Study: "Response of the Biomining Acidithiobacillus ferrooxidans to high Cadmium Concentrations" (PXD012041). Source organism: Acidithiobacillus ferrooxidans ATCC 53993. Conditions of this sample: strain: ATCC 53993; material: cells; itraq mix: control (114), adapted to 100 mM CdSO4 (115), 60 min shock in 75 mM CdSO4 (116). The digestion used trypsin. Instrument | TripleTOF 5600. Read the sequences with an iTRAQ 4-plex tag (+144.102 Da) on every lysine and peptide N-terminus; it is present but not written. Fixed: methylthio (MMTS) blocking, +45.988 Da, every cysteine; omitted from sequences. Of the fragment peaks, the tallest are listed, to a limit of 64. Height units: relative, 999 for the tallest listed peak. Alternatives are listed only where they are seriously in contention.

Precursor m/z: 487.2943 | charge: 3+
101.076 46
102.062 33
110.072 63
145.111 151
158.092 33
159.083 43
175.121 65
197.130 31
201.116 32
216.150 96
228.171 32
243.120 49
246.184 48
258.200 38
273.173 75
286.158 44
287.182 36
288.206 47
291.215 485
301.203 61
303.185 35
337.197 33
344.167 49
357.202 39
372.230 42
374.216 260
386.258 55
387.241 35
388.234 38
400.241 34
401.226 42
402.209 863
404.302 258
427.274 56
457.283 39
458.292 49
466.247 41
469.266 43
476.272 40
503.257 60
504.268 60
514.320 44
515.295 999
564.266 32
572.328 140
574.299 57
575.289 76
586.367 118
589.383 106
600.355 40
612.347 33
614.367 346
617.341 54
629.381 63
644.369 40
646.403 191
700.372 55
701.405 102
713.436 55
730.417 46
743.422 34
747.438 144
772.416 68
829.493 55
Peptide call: AGELVVTGGQIK (confidence 99%)
Monoisotopic mass: 1458.8650 Da
Mass error: -2.7 ppm
Residues whose order the peaks leave open: G9-Q10
Ions assigned:
101.076 46 ?
102.062 33 ?
110.072 63 ?
145.111 151 intact tag
158.092 33 ?
159.083 43 ?
175.121 65 ?
197.130 31 ?
201.116 32 ?
216.150 96 b1
228.171 32 ?
243.120 49 ?
246.184 48 ?
258.200 38 ?
273.173 75 b2
286.158 44 ?
287.182 36 ?
288.206 47 ?
291.215 485 y1
301.203 61 ?
303.185 35 ?
337.197 33 ?
344.167 49 ?
357.202 39 ?
372.230 42 ?
374.216 260 a3
386.258 55 ?
387.241 35 ?
388.234 38 ?
400.241 34 ?
401.226 42 ?
402.209 863 b3
404.302 258 y2
427.274 56 ?
457.283 39 ?
458.292 49 ?
466.247 41 ?
469.266 43 ?
476.272 40 ?
503.257 60 ?
504.268 60 ?
514.320 44 ?
515.295 999 b4
564.266 32 ?
572.328 140 ?
574.299 57 ?
575.289 76 ?
586.367 118 a5
589.383 106 y4
600.355 40 ?
612.347 33 ?
614.367 346 b5
617.341 54 ?
629.381 63 y5-NH3
644.369 40 ?
646.403 191 y5
700.372 55 ?
701.405 102 ?
713.436 55 b6
730.417 46 y6-NH3
743.422 34 ?
747.438 144 y6
772.416 68 ?
829.493 55 y7-NH3